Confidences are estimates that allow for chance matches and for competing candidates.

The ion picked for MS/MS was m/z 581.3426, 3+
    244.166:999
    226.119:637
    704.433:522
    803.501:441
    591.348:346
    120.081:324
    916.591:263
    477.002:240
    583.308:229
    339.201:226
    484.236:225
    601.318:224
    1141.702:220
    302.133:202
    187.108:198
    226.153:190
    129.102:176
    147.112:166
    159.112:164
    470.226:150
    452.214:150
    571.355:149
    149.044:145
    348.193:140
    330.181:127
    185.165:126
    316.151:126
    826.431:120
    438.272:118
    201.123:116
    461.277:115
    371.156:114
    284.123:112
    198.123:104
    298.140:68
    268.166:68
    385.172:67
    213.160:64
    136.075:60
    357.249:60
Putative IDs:
* VSDLSVPQLVLSFIPK (firm)
Modifications: none
Monoisotopic mass: 1741.0026 Da
Mass error: +1.9 ppm
Explained intensity: 88%
Cleavages seen: 10 of 15
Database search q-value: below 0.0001
From protein: L-cystine transporter TcyP (tcyP, P77529)
Organism: Escherichia coli
Order not fixed by the main ion series: V1-S2, L4-V6, P7-Q8, S12-F13
Labelled peaks: 120.081 (immonium F), 129.102 (y1-H2O), 147.112 (y1), 159.112 (a2), 185.165 (int LV-CO), 187.108 (b2), 198.123 (int PQ-CO), 201.123 (int LS), 213.160 (int LV), 226.119 (int PQ), 226.153 (y2-H2O), 244.166 (y2), 284.123 (b3-H2O), 298.140 (int SDL-H2O), 302.133 (b3), 316.151 (int SDL), 330.181 (int LSF-H2O), 339.201 (int PQL), 348.193 (int LSF), 357.249 (y3), 438.272 (int VPQL), 461.277 (int LSFI), 484.236 (b5-H2O), 571.355 (y10^2), 583.308 (b6-H2O), 591.348 (y5), 601.318 (b6), 704.433 (y6), 803.501 (y7), 826.431 (b8), 916.591 (y8), 1141.702 (y10)

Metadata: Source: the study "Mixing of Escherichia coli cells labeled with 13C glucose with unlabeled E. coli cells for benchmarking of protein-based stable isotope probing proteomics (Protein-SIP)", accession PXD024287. Organism(s): Escherichia coli. The sample: strain: K-12; material: cell pellet; medium: M9 minimal medium with glucose. The enzyme used for digestion was trypsin. Fragmentation was carried out by HCD, with Q Exactive Plus as the instrument.